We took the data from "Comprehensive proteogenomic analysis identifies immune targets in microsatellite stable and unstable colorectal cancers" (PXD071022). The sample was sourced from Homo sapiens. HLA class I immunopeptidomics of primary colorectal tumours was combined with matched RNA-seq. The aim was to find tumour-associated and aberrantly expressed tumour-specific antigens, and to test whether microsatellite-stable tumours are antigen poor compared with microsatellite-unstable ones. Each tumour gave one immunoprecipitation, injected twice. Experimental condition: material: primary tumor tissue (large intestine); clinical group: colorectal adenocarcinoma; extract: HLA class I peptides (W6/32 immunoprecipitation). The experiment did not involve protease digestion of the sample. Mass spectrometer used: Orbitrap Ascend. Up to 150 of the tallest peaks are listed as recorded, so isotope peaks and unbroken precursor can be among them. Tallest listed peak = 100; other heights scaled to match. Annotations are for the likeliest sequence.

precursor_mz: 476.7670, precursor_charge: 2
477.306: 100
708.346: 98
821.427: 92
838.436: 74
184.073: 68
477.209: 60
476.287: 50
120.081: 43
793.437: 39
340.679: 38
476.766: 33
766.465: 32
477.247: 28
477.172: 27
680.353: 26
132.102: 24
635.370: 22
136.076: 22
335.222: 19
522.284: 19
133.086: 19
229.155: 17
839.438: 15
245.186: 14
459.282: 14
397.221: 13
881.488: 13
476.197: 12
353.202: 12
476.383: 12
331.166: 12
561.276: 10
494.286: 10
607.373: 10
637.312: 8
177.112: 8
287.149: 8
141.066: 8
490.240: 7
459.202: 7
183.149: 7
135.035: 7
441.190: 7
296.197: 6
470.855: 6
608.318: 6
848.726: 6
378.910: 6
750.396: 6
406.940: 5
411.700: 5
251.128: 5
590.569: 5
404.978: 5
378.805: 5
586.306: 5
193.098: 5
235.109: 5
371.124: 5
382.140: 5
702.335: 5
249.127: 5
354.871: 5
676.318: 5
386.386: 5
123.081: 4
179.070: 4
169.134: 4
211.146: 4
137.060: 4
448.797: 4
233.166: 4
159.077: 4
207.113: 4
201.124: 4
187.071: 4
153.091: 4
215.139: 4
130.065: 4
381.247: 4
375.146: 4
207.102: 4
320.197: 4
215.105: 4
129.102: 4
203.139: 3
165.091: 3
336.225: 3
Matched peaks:
  708.35 b6
  821.43 b7
  120.08 imm(F)
  793.44 a7
  476.77 parent 2+
  766.47 y6
  680.35 a6
  132.10 y1
  522.28 int(FRAF)
  245.19 y2
  881.49 y7
  561.28 b5
  490.24 b4
  159.08 a2
  187.07 b2
Putative peptide: ADFRAFLL
Conf.: 0.99
Modifications: none; Calculated monoisotopic mass: 951.5178 Da; Error: +1.7 ppm; Intensity explained: 34%; Bonds covered: 6 of 7; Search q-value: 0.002; Taxon: Homo sapiens